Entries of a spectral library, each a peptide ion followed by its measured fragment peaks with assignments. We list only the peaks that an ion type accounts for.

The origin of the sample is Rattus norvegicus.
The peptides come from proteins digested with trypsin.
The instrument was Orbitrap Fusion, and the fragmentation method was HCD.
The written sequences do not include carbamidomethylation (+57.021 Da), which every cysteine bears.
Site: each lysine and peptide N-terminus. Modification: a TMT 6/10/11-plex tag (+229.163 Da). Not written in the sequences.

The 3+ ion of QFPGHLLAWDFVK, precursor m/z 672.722
659.372 100 = b4+
398.719 94 = b5++
230.170 70 = intact tag
376.276 41 = y1+
505.297 30 = b2+
622.413 27 = y3+
455.261 24 = b6++
796.430 19 = b5+
737.440 19 = y4+
994.555 14 = y6+
358.229 14 = b1+
923.519 13 = y5+
475.344 13 = y2+
120.080 8 = imm. F
768.436 7 = a5+
1107.638 7 = y7+
373.151 5 = int. AWD
477.302 5 = a2+
159.091 4 = imm. W
511.803 4 = b7++
302.113 4 = int. WD
330.234 4 = a1+
251.150 3 = int. HL
697.873 3 = b10++
Assignment confidence: 99%

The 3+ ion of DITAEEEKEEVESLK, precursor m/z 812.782
230.170 100 = intact tag
345.197 37 = b1+
376.276 25 = y1+
458.281 14 = b2+
816.921 13 = b10++
559.328 12 = b3+
576.393 10 = y3+
430.287 8 = a2+
630.366 8 = b4+
759.407 7 = b5+
930.979 7 = b12++
489.360 6 = y2+
752.400 6 = b9++
933.542 5 = y6+
804.504 5 = y5+
888.453 4 = b6+
705.436 4 = y4+
990.026 4 = y13++
616.350 3 = int. EEK
1017.491 3 = b7+
Assignment confidence: 99%

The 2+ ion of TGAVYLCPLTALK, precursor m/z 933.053
230.170 100 = intact tag
558.346 92 = b4+
459.277 83 = b3+
721.409 75 = b5+
376.277 51 = y1+
834.493 42 = b6+
871.582 39 = y6+
994.523 36 = b7+
530.351 35 = a4+
431.282 34 = a3+
489.361 29 = y2+
661.445 27 = y4+
388.240 23 = b2+
560.398 23 = y3+
136.076 19 = imm. Y
1031.612 17 = y7+
693.415 17 = a5+
331.218 17 = b1+
183.149 14 = int. PL-CO
966.529 13 = a7+
303.223 12 = a1+
294.181 12 = int. PLT-H2O
371.175 10 = int. LCP
312.192 9 = int. PLT
1144.697 9 = y8+
211.144 9 = int. PL
1204.661 8 = b9+
133.043 7 = imm. C(cam)
383.229 7 = int. PLTA
437.185 6 = int. YLC
774.528 4 = y5+
Assignment confidence: 99%